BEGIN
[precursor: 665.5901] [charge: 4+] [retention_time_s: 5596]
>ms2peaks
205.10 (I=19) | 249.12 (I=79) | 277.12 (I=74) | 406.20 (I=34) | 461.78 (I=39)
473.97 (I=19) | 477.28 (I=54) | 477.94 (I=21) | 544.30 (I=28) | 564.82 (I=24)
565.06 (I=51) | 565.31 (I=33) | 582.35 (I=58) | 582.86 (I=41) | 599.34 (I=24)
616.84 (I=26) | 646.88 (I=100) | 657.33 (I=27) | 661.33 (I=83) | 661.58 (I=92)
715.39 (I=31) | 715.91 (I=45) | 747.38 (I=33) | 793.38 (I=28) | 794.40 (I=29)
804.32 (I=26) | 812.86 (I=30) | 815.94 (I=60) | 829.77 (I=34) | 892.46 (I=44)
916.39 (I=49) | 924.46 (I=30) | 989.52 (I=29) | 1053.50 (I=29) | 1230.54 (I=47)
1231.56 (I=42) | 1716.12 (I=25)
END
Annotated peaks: 599.34 is y5; 461.78 is y8^2+; 582.35 is y10^2+; 646.88 is y11^2+; 715.39 is y12^2+; 477.28 is y12^3+; 815.94 is y14^2+; 544.30 is y14^3+; 916.39 is b7; 1230.54 is b10; 812.86 is b13^2+; 661.33 is p-17^4+; 661.58 is p-17^4+ isotope
Potential peptides:
- [Acetyl]-MDDQRDLISNHEQLPILGNRPR | 0.90
Modifications: acetylation on the N-terminus | Theoretical neutral mass: 2658.3296 Da | Explained intensity: 45% | Cleavages seen: 8 of 21 | Taxon: Mus musculus | Neutral mass: 2658.331 Da | Stretches of unproven order: M1-L7, S9-N10, P15-L17, G18-R22

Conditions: Organism of origin: Mus musculus. Protein cleavage by trypsin. Fragmentation was carried out by HCD, with Orbitrap Exploris 480 as the instrument.